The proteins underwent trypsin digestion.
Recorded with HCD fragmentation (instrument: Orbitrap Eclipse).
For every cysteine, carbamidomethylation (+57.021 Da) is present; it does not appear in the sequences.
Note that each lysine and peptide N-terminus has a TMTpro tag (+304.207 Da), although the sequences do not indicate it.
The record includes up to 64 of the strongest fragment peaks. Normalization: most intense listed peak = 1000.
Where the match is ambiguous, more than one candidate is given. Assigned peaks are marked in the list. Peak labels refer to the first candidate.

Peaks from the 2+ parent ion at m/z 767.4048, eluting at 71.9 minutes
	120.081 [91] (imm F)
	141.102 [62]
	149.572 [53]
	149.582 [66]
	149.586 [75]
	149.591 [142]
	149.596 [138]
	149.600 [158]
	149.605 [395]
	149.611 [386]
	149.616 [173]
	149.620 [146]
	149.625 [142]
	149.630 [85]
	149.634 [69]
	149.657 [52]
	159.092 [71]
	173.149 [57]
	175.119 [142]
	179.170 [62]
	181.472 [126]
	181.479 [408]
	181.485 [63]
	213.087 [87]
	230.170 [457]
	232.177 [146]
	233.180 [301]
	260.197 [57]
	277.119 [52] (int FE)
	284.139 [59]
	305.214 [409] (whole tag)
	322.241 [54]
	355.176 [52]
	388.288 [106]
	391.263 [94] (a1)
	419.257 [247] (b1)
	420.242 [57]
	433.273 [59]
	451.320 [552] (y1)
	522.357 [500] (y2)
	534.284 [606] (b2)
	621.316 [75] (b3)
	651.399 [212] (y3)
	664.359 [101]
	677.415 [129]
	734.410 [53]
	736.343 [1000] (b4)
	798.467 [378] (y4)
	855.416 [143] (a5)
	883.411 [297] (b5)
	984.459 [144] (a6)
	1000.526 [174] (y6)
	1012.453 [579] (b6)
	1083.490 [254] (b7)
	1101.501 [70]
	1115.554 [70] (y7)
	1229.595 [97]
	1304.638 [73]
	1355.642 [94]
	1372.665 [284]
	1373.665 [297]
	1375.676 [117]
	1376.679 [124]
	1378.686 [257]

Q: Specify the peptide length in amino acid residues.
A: 8 residues long.

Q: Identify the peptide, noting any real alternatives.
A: NDSDFEAK, probability 0.99

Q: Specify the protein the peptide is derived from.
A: Ubiquitin-associated protein 2 (UBAP2, Q5T6F2, Homo sapiens), residues 49 to 56; number of other genes with the same peptide: 1.

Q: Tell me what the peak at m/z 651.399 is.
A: Assignment for m/z 651.399: y3, i.e. the last 3 residues (EAK), charge 1+.

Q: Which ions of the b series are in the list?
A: b1, b2, b3, b4, b5, b6 and b7.

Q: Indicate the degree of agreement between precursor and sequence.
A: The m/z calculates to 767.4057, so the error is -1.1 ppm.